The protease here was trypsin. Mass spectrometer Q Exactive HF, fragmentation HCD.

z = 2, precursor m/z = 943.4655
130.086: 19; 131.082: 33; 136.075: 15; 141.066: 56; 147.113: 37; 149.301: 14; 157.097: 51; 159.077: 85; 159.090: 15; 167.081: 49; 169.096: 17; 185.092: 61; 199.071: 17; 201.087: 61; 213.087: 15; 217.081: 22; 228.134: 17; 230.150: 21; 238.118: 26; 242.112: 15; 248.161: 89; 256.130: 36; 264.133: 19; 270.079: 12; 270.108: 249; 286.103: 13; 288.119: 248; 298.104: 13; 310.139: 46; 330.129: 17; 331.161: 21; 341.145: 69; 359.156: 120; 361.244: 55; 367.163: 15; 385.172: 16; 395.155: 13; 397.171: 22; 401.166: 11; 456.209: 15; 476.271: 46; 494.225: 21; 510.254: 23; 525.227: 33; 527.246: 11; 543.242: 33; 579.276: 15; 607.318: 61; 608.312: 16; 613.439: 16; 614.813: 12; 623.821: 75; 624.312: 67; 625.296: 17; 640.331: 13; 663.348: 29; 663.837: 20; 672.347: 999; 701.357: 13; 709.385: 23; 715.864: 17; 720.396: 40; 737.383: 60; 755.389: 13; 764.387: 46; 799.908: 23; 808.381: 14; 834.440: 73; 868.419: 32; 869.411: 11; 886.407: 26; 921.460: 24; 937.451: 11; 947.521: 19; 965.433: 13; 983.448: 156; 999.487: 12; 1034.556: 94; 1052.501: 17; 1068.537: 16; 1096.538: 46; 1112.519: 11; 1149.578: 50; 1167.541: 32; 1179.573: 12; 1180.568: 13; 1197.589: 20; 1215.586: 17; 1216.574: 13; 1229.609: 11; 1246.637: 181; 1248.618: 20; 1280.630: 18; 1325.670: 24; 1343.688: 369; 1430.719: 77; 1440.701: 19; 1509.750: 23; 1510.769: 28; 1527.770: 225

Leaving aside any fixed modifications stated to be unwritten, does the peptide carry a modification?
The answer is no.

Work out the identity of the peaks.
y(1) at 147.113, y(2) at 248.161, y(3) at 361.244, y(4) at 476.271, y(5) at 607.318, y(6) at 720.396, y(7) at 834.440, y(8) at 947.521, y(9) at 1034.556, y(10) at 1149.578, y(11) at 1246.637, y(11)²⁺ at 623.821, y(12) at 1343.688, y(12)²⁺ at 672.347, y(13) at 1430.719, y(13)²⁺ at 715.864, y(14) at 1527.770, y(14)²⁺ at 764.387, y(15)²⁺ at 799.908, b(2) at 159.077, b(3) at 288.119, b(4) at 359.156, b(5) at 456.209, b(6) at 543.242, y(1)-NH3 at 130.086, y(2)-H2O at 230.150, y(11)-NH3 at 1229.609, y(11)-H2O²⁺ at 614.813, y(12)-H2O at 1325.670, y(12)-H2O²⁺ at 663.348, y(12)-NH3²⁺ at 663.837, y(14)-H2O at 1509.750, y(14)-H2O²⁺ at 755.389, b(2)-H2O at 141.066, b(3)-H2O at 270.108, b(4)-H2O at 341.145, b(6)-H2O at 525.227, a(2) at 131.082, a(4) at 331.161, int. PS-CO at 157.097, int. PS-H2O at 167.081, int. AP at 169.096, int. PS at 185.092, int. SE-H2O at 199.071, int. EA at 201.087, int. PD at 213.087, int. SE at 217.081, int. LN at 228.134, int. APS-H2O at 238.118, int. APS at 256.130, int. PPD at 310.139, int. SEAP at 385.172, int. SPPD at 397.171, int. PSPPD at 494.225, int. PPDSL at 510.254, int. PDSLN at 527.246, int. PDSLNI at 640.331

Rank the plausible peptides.
ASEAPSPPDSLNIMDITK
Est. probability: 99%

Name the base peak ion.
Assignment for m/z 672.347: y(12)²⁺, i.e. the last 12 residues (PPDSLNIMDITK), charge 2+.

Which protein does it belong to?
Titin (A0A480SN35), residues 15736 to 15753; it is shared, with other genes numbering 19.